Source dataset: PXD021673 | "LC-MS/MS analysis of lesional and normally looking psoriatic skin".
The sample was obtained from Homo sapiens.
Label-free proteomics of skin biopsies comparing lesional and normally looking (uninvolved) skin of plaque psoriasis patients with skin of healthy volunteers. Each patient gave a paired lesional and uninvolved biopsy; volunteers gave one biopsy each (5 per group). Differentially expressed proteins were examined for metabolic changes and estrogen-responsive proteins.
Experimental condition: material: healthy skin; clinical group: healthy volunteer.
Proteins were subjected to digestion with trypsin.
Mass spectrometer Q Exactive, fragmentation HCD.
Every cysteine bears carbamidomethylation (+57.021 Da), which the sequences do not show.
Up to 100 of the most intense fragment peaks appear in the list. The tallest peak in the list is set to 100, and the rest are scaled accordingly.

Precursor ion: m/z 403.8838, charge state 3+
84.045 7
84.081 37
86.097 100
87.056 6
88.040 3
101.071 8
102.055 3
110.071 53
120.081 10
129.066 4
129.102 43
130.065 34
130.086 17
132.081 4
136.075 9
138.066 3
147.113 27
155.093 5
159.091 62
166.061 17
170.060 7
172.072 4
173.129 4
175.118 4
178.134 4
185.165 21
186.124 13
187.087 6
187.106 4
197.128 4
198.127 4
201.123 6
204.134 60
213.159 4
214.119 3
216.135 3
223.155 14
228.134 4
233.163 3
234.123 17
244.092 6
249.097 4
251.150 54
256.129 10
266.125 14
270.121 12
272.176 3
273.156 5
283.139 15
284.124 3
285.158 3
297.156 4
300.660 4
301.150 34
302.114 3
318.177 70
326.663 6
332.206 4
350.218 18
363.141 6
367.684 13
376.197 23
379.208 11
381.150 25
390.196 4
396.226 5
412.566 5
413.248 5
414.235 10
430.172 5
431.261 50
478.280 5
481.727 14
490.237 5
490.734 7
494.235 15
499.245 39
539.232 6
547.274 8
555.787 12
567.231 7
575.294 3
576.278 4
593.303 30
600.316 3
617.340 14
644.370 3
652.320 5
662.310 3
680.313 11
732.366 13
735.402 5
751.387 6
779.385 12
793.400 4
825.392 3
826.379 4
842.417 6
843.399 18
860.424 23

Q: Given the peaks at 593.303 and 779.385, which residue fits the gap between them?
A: A residue mass of 186.079, that of tryptophan (W), matches the observed gap of 186.082.

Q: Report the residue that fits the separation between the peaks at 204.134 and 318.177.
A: A residue mass of 114.043, that of asparagine (N), matches the observed gap of 114.043.

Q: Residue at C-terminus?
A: That is lysine (K).

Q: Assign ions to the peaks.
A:
- y1, 147.113
- y2, 204.134
- y3, 318.177
- y4, 431.261
- y4++, 216.135
- y5, 617.340
- y6, 732.366
- y7, 860.424
- y8++, 499.245
- y9++, 555.787
- b2, 213.159
- b3, 350.218
- b4, 478.280
- b5, 593.303
- b5++, 297.156
- b6, 779.385
- b6++, 390.196
- y1-H2O, 129.102
- y1-NH3, 130.086
- y2-H2O, 186.124
- y2-NH3, 187.106
- y3-NH3, 301.150
- y4-H2O, 413.248
- y4-NH3, 414.235
- y5-NH3, 600.316
- y5-NH3++, 300.660
- y7-H2O, 842.417
- y7-NH3, 843.399
- y8-H2O++, 490.237
- y8-NH3++, 490.734
- y9-NH3++, 547.274
- b3-H2O, 332.206
- b5-H2O, 575.294
- b5-NH3, 576.278
- a2, 185.165
- a6, 751.387
- internal NG, 172.072
- internal LH-CO, 223.155
- internal LN, 228.134
- internal QD, 244.092
- internal LH, 251.150
- internal HQ, 266.125
- internal LNG, 285.158
- internal DW, 302.114
- internal LHQ, 379.208
- internal HQD, 381.150
- internal QDW, 430.172
- internal LHQD, 494.235
- internal HQDW, 567.231
- immonium Q-NH3, 84.045
- immonium K-NH3, 84.081
- immonium L/I, 86.097
- immonium N, 87.056
- immonium D, 88.040
- immonium Q, 101.071
- immonium H, 110.071
- immonium W, 159.091

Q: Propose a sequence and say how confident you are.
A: VLHQDWLNGK (near certain, 99%)

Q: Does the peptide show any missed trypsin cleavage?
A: None present.

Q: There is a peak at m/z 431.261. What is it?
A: The ion y4 gives the peak at m/z 431.261; it corresponds to the last 4 residues (LNGK), charge 1+.